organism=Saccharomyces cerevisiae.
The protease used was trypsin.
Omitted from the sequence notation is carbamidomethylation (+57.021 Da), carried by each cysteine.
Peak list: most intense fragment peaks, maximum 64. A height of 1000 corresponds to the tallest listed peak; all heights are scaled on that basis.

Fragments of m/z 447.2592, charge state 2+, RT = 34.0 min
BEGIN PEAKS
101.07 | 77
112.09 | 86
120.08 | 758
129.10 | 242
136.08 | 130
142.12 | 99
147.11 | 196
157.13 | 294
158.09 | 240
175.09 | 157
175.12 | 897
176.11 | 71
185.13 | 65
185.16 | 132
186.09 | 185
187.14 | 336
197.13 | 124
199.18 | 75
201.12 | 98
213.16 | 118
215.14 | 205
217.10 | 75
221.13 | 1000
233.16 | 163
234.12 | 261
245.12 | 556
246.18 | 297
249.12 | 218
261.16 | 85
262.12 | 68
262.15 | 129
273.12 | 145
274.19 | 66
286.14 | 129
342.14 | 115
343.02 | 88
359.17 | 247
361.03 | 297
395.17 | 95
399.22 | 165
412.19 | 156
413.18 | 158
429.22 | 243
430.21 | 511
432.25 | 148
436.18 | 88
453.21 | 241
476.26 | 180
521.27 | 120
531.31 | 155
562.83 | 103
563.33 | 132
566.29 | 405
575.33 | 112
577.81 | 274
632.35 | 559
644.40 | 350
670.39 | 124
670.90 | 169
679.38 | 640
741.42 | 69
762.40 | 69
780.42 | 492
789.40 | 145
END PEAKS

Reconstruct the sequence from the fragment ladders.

Precursor record: m/z 447.2592 | charge 2+ | neutral mass 892.504 Da.

In the y series, reading runs from the C-terminus and begins at water plus a proton (19.018):
y1 175.12: +156.10 = R
y3 453.21: +278.09 = a mass that would fit D + Y, or F + M, or M + M(+15.99)
y4 566.29: +113.08 = L/I
y5 679.38: +113.09 = L/I
y6 780.42: +101.04 = T
Going from the last y ion to the whole peptide (MH+): 113.09 = L/I

So far the sequence reads LTLL<278.09>R, with masses in place of the unread parts. Any L could be I.

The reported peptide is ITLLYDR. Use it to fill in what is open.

YD weighs 278.090, for the gap of 278.09.
Total: 892.502 Da calculated, 892.504 Da from the precursor.

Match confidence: very high
Peak assignments: y(1) +R at 175.12; y(3) +YD at 453.21; y(4) +L at 566.29; y(5) +L at 679.38; y(6) +T at 780.42; b(2) +IT at 215.14; y(1)-17 at 158.09; y(2)-17 at 273.12; y(3)-17 at 436.18; b(2)-18 at 197.13; a(2) at 187.14; imm. R-17 at 112.09; imm. Y at 136.08